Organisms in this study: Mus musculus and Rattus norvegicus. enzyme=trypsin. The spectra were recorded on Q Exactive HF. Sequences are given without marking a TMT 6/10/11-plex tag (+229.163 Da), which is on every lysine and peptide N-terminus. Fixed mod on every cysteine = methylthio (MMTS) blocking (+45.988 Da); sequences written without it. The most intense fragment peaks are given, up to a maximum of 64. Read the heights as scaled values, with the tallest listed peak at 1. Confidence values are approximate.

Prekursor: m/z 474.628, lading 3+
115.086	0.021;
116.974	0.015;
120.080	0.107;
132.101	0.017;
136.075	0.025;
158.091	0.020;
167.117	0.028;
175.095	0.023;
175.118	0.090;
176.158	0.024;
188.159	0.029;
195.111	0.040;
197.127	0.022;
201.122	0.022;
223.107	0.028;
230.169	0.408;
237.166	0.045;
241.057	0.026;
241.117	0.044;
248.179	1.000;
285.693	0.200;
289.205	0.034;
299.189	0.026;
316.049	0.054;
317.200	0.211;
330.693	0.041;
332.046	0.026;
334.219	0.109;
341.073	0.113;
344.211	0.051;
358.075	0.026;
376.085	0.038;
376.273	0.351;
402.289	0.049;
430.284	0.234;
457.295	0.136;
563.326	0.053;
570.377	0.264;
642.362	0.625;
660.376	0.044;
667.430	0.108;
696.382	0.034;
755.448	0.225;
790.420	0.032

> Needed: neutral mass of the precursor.
The neutral mass is 1420.862 Da, from (m/z − 1.00728) × 3.

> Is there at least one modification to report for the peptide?
Negative.

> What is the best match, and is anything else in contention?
{"SLPDLPPPK": "confident"}

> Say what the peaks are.
376.273 -> y1, 237.166 -> y2^2, 570.377 -> y3, 285.693 -> y3^2, 667.430 -> y4, 334.219 -> y4^2, 317.200 -> b1, 430.284 -> b2, 642.362 -> b4, 755.448 -> b5, 289.205 -> a1, 402.289 -> a2, 167.117 -> internal PP-28, 195.111 -> internal PP, 230.169 -> cleaved tag

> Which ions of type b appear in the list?
b1, b2, b4 and b5.

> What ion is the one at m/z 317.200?
At m/z 317.200: b1, corresponding to the first residue (S), charge 1+.

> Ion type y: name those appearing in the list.
y1, y2, y3 and y4.

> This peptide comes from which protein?
Actin filament-associated protein 1-like 2 (Afap1l2, Q5DTU0, Mus musculus), residues 96 to 104 (other genes whose proteins hold it: 3).